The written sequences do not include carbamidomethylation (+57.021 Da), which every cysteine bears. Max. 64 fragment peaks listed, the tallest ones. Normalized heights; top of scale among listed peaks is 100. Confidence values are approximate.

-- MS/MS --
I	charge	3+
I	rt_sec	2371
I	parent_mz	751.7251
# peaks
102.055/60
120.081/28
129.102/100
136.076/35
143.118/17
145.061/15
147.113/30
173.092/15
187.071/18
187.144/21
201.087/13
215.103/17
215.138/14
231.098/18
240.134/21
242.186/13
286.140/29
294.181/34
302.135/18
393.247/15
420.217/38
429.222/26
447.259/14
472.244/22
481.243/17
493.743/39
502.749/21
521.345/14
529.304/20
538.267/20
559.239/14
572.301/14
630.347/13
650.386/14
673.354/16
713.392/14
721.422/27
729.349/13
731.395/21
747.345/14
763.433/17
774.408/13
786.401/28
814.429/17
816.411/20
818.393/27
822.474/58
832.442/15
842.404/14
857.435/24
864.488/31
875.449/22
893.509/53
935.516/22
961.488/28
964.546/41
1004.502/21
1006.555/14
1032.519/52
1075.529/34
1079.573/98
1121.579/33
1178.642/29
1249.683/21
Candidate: [Carbamyl]-TLKGETTTEAVDAATAEKVFK
How sure: 0.90
Alternative assignments: none
Precursor error: -0.1 ppm; Matched intensity: 63%; Bonds covered: 17 of 20; From protein: Immunoglobulin G-binding protein G (spg, P06654); Organism: Streptococcus sp.; Observed mass: 2252.153 Da
Peak annotations: 102.055 immonium E, 120.081 immonium F, 129.102 y1-H2O, 145.061 b1, 147.113 y1, 173.092 internal AT, 187.071 internal GE, 201.087 internal EA, 215.103 internal VD, 231.098 internal ET, 240.134 b2-H2O, 242.186 internal LK, 286.140 internal AVD, 294.181 y2, 302.135 internal TEA, 393.247 y3, 429.222 b8-H2O(2+), 447.259 y8(2+), 493.743 b9-H2O(2+), 502.749 b9(2+), 521.345 y4, 538.267 b10(2+), 572.301 b5, 650.386 y5, 673.354 b6, 721.422 y6, 774.408 b7, 822.474 y7, 857.435 b8-H2O, 875.449 b8, 893.509 y8, 964.546 y9, 1075.529 b10, 1079.573 y10, 1178.642 y11, 1249.683 y12

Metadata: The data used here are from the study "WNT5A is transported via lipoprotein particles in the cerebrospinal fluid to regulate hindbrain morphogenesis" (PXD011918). Sample: Rattus norvegicus. Proteins were cut into peptides with trypsin. Instrument | LTQ Orbitrap Elite.